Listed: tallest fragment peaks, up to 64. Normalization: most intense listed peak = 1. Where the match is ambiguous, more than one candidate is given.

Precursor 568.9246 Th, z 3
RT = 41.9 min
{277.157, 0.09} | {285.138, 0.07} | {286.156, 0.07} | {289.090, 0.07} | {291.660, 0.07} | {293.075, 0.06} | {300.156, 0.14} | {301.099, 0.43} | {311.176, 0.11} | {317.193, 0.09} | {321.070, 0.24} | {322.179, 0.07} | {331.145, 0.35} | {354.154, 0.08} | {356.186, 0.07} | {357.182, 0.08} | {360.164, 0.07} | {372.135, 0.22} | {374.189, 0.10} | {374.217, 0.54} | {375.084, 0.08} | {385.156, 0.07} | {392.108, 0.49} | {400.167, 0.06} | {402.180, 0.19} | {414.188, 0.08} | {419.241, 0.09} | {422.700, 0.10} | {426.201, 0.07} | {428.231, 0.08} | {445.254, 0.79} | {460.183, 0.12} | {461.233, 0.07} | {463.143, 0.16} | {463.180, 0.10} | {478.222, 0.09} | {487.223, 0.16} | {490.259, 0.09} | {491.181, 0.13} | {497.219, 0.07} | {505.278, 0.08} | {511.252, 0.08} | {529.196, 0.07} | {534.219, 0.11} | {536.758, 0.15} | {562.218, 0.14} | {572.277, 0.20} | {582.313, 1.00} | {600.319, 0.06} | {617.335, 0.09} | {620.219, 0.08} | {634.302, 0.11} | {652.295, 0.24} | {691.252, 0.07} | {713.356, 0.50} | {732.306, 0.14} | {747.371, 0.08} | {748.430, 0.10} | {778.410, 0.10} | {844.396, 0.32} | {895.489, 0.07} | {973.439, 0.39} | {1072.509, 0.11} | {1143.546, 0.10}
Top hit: GLAC[Carbamidomethyl]C[Carbamidomethyl]AVEMMHAGAAR
Chance of being right: 99%
Modifications: carbamidomethylation on C4 and carbamidomethylation on C5
Calculated mass: 1703.7364 Da
Protein: Predicted protein (LOC123444298, F2CXX6)
Species: Hordeum vulgare
Observed mass: 1703.752 Da
Residues the ladder does not order: G1-C4, A14-R16
Explained peaks:
317.193,y3 +AAR
374.217,y4 +G
445.254,y5 +A
582.313,y6 +H
291.660,y6 2+
713.356,y7 +M
357.182,y7 2+
844.396,y8 +M
422.700,y8 2+
973.439,y9 +E
487.223,y9 2+
1072.509,y10 +V
536.758,y10 2+
1143.546,y11 +A
572.277,y11 2+
652.295,y12 2+ +C[Carbamidomethyl]
402.180,b4
562.218,b5 +C[Carbamidomethyl]
428.231,y5-NH3
414.188,y8-NH3 2+
478.222,y9-H2O 2+
374.189,a4
534.219,a5
293.075,internal C[Carbamidomethyl]C[Carbamidomethyl]-CO
300.156,internal AVE
321.070,internal C[Carbamidomethyl]C[Carbamidomethyl]
331.145,internal C[Carbamidomethyl]AV
392.108,internal AC[Carbamidomethyl]C[Carbamidomethyl]
463.143,internal AC[Carbamidomethyl]C[Carbamidomethyl]A
491.181,internal C[Carbamidomethyl]C[Carbamidomethyl]AV
529.196,internal EMMH

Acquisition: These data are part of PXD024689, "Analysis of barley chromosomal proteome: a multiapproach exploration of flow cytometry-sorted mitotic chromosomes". The material is from Hordeum vulgare. The sample: strain: Morex. Digestion of the proteins employed trypsin. Data were collected on maXis.